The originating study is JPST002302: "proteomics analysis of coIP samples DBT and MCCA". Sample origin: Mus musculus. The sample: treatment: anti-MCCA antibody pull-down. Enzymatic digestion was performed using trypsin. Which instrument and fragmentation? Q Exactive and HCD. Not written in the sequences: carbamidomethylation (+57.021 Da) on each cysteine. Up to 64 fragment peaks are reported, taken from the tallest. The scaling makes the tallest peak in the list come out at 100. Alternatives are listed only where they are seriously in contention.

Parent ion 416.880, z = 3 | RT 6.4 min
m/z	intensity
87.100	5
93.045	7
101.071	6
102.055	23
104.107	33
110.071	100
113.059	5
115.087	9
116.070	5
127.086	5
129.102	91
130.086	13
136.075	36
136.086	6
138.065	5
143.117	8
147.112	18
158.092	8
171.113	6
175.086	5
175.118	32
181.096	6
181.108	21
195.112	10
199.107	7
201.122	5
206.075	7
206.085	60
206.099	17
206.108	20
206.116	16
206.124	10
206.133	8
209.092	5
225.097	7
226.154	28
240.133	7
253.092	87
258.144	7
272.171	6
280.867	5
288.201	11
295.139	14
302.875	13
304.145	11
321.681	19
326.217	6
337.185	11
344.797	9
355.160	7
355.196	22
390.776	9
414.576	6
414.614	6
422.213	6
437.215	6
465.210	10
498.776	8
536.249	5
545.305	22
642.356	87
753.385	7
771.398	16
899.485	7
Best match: HDPKEPEQLR
Est. probability: 99%
PTMs: none | Intensity explained: 50% | Bonds covered: 7 of 9 | Neutral mass: 1247.618 Da | Cleavage: one end was not made by the enzyme
Interpreted peaks: 175.118 y1; 288.201 y2; 545.305 y4; 642.356 y5; 321.681 y5(2+); 771.398 y6; 899.485 y7; 498.776 y8(2+); 253.092 b2; 304.145 b5(2+); 158.092 y1-NH3; 753.385 y6-H2O; 295.139 b5-H2O(2+); 225.097 a2; 226.154 PK internal; 240.133 KE-H2O internal; 258.144 KE internal; 337.185 PKE-H2O internal; 355.160 PEQ internal; 355.196 PKE internal; 101.071 immonium Q; 102.055 immonium E; 110.071 immonium H